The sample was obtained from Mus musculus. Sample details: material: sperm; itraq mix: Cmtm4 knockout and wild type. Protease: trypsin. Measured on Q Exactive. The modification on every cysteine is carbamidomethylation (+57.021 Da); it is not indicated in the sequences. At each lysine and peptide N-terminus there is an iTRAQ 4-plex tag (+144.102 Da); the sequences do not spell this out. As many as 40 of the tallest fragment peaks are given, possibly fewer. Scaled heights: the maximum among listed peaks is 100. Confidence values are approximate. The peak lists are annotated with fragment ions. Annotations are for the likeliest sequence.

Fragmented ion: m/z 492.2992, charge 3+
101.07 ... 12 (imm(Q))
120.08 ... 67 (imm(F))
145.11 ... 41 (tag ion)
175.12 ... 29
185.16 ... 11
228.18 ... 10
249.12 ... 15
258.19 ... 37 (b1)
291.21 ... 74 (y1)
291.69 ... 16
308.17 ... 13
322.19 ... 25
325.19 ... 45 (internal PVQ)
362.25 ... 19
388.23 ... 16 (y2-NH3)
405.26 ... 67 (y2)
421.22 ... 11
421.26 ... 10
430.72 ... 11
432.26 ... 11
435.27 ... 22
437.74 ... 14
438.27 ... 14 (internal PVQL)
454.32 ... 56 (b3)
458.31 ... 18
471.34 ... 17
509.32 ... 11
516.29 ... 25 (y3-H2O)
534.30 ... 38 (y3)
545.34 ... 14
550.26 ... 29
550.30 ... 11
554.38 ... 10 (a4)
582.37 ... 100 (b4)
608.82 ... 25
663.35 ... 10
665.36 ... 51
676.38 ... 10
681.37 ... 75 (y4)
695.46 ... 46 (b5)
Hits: {"IPVQLVFENK": "very strong"}
Modified residues: only the fixed ones | Mass error: -2.8 ppm | Matched intensity: 64% | Bond coverage: 8 of 9 | Neutral mass: 1473.876 Da